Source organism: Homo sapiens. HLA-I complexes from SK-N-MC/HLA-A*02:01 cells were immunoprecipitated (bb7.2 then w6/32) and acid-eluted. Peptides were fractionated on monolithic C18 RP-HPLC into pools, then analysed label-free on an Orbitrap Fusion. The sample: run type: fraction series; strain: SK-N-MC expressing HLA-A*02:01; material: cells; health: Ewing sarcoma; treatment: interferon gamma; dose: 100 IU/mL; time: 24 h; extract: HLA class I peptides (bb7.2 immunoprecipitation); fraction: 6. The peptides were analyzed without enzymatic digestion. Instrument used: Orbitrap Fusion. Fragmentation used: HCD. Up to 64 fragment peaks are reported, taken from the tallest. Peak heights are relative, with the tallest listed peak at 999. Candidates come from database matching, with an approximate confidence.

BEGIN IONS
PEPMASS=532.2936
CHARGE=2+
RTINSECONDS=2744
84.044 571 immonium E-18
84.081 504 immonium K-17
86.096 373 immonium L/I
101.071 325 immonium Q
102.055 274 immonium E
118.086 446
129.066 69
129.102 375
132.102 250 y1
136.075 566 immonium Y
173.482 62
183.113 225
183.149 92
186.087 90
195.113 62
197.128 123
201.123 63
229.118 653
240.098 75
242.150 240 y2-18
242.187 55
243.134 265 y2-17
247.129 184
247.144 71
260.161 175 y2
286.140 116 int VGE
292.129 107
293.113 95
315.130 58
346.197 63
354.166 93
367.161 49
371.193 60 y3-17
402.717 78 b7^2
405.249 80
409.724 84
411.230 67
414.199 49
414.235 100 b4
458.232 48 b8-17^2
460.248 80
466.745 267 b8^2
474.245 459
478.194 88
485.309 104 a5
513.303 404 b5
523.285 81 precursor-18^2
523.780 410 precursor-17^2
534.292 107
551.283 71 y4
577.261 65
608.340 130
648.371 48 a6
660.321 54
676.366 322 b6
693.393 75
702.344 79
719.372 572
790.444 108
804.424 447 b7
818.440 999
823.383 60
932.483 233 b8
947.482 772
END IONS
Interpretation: KVGEVYQQL (prob. 0.99)
Modified residues: none
Formula: C48H78N12O15
Intensity explained: 47%
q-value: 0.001
Order taken from the database: K1-E4
Looks chimeric with: KIYEGQVEV/2 at m/z 532.78, with y1 118.086, b2 242.187, y2 247.129, y3 346.197, b3 405.249, b4 534.292, y6 660.321, b6 719.372, b7 818.440, y7 823.383, b8 947.482